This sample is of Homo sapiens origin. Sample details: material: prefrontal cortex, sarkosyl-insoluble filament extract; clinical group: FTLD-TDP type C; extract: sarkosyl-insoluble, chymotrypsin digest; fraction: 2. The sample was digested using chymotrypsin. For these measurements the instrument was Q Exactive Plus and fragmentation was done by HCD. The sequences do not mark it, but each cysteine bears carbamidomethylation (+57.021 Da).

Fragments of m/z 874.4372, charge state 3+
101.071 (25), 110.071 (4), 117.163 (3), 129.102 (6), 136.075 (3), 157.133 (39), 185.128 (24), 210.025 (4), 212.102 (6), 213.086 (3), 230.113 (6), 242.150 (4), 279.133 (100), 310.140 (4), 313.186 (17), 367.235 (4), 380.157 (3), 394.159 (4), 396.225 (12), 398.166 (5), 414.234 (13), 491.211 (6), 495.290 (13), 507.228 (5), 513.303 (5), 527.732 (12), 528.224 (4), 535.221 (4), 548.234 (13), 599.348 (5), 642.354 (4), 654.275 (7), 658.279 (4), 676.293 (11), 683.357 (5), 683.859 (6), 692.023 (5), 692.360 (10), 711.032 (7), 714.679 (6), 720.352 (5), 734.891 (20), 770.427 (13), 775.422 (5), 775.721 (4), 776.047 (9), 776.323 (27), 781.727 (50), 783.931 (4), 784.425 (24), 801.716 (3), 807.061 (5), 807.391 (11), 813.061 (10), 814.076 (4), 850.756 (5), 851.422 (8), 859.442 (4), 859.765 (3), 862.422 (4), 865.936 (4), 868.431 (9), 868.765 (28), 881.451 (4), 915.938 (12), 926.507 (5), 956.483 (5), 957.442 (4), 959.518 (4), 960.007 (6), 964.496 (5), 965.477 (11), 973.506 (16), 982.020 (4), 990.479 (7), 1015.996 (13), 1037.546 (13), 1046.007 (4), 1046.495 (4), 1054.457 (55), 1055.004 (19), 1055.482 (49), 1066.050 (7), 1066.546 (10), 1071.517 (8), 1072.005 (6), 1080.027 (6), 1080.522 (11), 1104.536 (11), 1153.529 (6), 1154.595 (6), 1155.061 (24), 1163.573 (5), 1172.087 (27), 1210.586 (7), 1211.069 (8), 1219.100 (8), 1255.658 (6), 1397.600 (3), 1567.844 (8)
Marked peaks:
279.133 → y2
394.159 → y3
491.211 → y4
548.234 → y5
676.293 → y6
1054.457 → y10
527.732 → y10^2+
1153.529 → y11
990.479 → y19^2+
1055.004 → y20^2+
1104.536 → y21^2+
1155.061 → y22^2+
1219.100 → y23^2+
813.061 → y23^3+
850.756 → y24^3+
185.128 → b2
313.186 → b3
414.234 → b4
513.303 → b5
734.891 → b14^2+
1567.844 → b15
784.425 → b15^2+
973.506 → b19^2+
1037.546 → b20^2+
1066.050 → b21^2+
1172.087 → b23^2+
658.279 → y6-18
1046.007 → y20-18^2+
1046.495 → y20-17^2+
1210.586 → y23-17^2+
396.225 → b4-18
495.290 → b5-18
775.422 → b15-18^2+
964.496 → b19-18^2+
1163.573 → b23-17^2+
157.133 → a2
868.431 → precursor-18^3+
868.765 → precursor-17^3+
212.102 → int(QT-18)
213.086 → int(PD)
230.113 → int(QT)
242.150 → int(LQ)
310.140 → int(PDP)
398.166 → int(QGPD)
507.228 → int(PGSHQ)
101.071 → imm(Q)
110.071 → imm(H)
136.075 → imm(Y)
1066.546 → b21^2+ isotope
Top candidate: ALQTVEKERGLGGEVPGSHQGPDPY (0.99)
Mods: none | Molecular formula: C113H177N33O39 | Precursor error: +0.6 ppm | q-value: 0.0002 | Protein: Transmembrane protein 205 (TMEM205, Q6UW68) | Protein positions: 116-140 | Species: Homo sapiens | Measured neutral mass: 2620.290 Da | Order taken from the database: K7-E14, P16-H19, P24-Y25